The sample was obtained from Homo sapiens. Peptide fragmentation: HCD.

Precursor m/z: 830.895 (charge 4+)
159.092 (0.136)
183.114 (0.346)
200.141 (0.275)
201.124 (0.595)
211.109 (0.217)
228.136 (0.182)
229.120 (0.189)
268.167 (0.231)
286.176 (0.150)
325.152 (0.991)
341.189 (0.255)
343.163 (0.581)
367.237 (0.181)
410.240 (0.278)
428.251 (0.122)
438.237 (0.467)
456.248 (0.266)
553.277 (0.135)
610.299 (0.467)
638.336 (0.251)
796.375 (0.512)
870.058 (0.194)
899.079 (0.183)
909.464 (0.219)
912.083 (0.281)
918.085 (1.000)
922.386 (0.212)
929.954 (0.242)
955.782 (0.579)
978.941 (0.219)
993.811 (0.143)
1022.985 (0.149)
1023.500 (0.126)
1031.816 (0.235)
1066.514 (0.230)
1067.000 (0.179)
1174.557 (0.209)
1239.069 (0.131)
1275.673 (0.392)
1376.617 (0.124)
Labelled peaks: 918.085: y25+++ | 325.152: b3-H2O | 201.124: a2 | 343.163: b3 | 955.782: b26+++ | 796.375: y7 | 610.299: y6 | 438.237: b4-H2O | 200.141: internal NL-CO | 456.248: b4 | 341.189: y3 | 929.954: y17++ | 1066.514: y19++ | 909.464: y8 | 211.109: b2-H2O | 1174.557: y21++ | 870.058: y23+++ | 229.120: b2 | 899.079: y24+++ | 228.136: internal NL | 1022.985: y18++ | 159.092: immonium W | 553.277: y5 | 1239.069: y22++ | 1376.617: y25++ | 428.251: a4
Peptide: EVNLLGSMESESWGHRGEENGLLWGPDGHK (0.99)
Modified residues: none
Molecular formula: C143H214N42O48S
Calculated mass: 3319.5316 Da
Bond coverage: 17 of 29
Protein: KN motif and ankyrin repeat domain-containing protein 4 (KANK4, Q5T7N3)
Residues: 433-462
Taxon: Homo sapiens
Residues whose order the peaks leave open: E1-V2, S10-E11, G14-L22, G28-K30